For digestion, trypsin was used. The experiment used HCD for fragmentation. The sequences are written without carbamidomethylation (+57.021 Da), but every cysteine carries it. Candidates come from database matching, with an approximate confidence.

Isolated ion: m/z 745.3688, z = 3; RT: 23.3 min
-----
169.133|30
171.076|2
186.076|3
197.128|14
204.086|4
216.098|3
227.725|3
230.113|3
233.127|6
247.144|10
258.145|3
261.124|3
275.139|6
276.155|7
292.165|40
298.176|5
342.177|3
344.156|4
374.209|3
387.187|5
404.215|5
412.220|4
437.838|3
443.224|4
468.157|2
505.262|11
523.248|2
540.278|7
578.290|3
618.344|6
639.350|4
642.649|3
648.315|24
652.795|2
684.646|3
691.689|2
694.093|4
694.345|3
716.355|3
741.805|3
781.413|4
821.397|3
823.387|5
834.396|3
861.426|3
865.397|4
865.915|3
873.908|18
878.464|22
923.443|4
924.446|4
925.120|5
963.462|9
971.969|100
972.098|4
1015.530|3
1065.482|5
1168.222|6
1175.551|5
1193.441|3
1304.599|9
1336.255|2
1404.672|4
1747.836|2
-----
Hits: {"YKPVTNQVECHPYLTQEK": 0.99}
Mods: only the fixed ones | Monoisotopic mass: 2233.0838 Da | Bonds covered: 13 of 17 | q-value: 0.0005 | Observed mass: 2233.085 Da | Residues the ladder does not order: Y1-K2, N6-V8, E17-K18
Ion assignments: y2 (276.16); y3 (404.22); y4 (505.26); y5 (618.34); y6 (781.41); y7 (878.46); y8 (1015.53); y9 (1175.55); y10 (1304.60); y10 2+ (652.80); y13 2+ (823.39); y14 2+ (873.91); y15 2+ (923.44); y16 2+ (971.97); y16 3+ (648.32); b2 (292.17); y2-H2O (258.15); y3-NH3 (387.19); y7-NH3 (861.43); y14-NH3 2+ (865.40); y16-NH3 2+ (963.46); b2-NH3 (275.14); internal-PV-CO (169.13); internal-PV (197.13); internal-TN (216.10); internal-TQ (230.11); internal-PY-CO (233.13); internal-PY (261.12); internal-PVT (298.18); internal-NQV (342.18); internal-TNQ (344.16); internal-PYL (374.21); internal-PVTN (412.22); internal-VTNQ (443.22); internal-PVTNQ (540.28); internal-PVTNQV (639.35)